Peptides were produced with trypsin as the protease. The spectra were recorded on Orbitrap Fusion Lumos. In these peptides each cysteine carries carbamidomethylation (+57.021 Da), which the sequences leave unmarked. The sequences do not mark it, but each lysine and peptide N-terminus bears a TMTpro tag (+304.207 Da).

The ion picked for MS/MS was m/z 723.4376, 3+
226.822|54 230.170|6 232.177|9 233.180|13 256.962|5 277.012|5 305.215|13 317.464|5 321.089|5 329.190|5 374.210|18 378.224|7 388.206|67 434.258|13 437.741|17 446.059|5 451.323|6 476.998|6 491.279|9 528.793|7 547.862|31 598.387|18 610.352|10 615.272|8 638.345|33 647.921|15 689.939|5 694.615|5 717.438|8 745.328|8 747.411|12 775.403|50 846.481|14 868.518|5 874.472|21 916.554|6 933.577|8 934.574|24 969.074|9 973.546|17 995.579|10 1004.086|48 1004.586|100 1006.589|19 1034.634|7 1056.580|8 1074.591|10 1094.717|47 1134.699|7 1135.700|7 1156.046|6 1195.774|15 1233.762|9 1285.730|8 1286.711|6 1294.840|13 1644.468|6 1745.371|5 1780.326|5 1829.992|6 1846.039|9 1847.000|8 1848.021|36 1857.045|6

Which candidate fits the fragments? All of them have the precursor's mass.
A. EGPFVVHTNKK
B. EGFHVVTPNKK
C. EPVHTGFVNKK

B

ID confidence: firm, 99%
Peaks accounted for:
- y1, 451.32
- y4, 1094.72
- y4^2, 547.86
- y5, 1195.77
- y5^2, 598.39
- y6, 1294.84
- y6^2, 647.92
- b1, 434.26
- b2, 491.28
- b3, 638.35
- b4, 775.40
- b4^2, 388.21
- b5, 874.47
- b5^2, 437.74
- b6, 973.55
- b7, 1074.59
- b7-H2O, 1056.58
- b7-H2O^2, 528.79
- a3, 610.35
- a4, 747.41
- a5, 846.48
- parent-H2O^3, 717.44
- cleaved tag, 305.22